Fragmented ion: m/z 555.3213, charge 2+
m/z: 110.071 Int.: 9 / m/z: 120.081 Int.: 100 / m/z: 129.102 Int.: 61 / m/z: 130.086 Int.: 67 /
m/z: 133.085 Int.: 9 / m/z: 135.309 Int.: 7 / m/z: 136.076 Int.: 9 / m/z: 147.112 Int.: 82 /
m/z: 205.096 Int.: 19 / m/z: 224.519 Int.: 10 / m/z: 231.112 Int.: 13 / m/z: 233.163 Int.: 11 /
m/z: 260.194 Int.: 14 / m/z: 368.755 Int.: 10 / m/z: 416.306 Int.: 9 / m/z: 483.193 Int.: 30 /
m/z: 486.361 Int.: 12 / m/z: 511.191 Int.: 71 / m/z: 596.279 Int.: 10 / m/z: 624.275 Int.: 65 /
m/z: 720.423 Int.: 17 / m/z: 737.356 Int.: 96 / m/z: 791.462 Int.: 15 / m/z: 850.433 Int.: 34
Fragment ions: 147.112 [y1 +K], 260.194 [y2 +L], 486.361 [y4 +LL], 368.755 [y6 2+ +HL], 511.191 [b4], 624.275 [b5 +L], 737.356 [b6 +L], 850.433 [b7 +L], 129.102 [y1-H2O], 130.086 [y1-NH3], 231.112 [a2], 483.193 [a4], 596.279 [a5], 110.071 [H immonium], 120.081 [F immonium]
Putative peptide: [-17.0265]-QFDHLLLLK
ID confidence: 99%
Also possible: n/a
Chemical formula: C54H84N12O13
Precursor mass error: -0.0 ppm
Share of listed intensity explained: 86%
Cleavages seen: 6 of 8
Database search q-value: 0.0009
Taxon: Dictyostelium discoideum
Precursor neutral mass: 1108.628 Da

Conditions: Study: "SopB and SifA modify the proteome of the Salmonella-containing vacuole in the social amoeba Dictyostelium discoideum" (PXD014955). Species listed for the study: Dictyostelium discoideum and Salmonella enterica subsp. enterica serovar Typhimurium str. 14028S. Sample conditions: fraction: gel slice 2. The proteins underwent trypsin digestion. The instrument was Q Exactive, and the fragmentation method was HCD.